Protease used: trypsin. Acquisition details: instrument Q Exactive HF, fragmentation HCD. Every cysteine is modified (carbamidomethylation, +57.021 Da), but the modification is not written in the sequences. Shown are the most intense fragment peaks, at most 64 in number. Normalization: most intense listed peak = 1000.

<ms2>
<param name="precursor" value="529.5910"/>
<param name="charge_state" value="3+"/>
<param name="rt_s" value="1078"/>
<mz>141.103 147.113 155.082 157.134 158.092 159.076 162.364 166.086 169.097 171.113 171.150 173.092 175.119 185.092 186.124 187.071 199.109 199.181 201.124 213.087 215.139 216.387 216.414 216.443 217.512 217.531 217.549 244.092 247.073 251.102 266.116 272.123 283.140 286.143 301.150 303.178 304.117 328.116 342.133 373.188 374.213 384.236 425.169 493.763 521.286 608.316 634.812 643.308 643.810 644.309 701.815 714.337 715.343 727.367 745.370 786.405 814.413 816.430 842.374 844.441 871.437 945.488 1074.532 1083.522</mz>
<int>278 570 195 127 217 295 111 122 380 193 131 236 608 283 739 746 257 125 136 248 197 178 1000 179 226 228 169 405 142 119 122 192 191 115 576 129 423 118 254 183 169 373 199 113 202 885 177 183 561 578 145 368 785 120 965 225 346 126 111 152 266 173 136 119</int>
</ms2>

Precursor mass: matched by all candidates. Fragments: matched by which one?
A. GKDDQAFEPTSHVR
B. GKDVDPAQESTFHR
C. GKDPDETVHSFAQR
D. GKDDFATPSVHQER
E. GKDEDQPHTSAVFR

Option C. Tally of matched b and y ions: 4 for A, 4 for B, 13 for C, 4 for D and 4 for E.

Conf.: almost certain, 99%
Labelled peaks: 745.370 [y6]; 608.316 [y5]; 186.124 [b2]; 175.119 [y1]; 644.309 [y11(2+) isotope]; 301.150 [b3]; 643.810 [y11(2+)]; 169.097 [b2-NH3]; 158.092 [y1-NH3]; 521.286 [y4]; 283.140 [b3-H2O]; 373.188 [y6(2+)]; 634.812 [y11-H2O(2+)]; 945.488 [y8]; 374.213 [y3]; 844.441 [y7]; 1074.532 [y9]; 303.178 [y2]; 727.367 [y6-H2O]; 328.116 [DPD internal]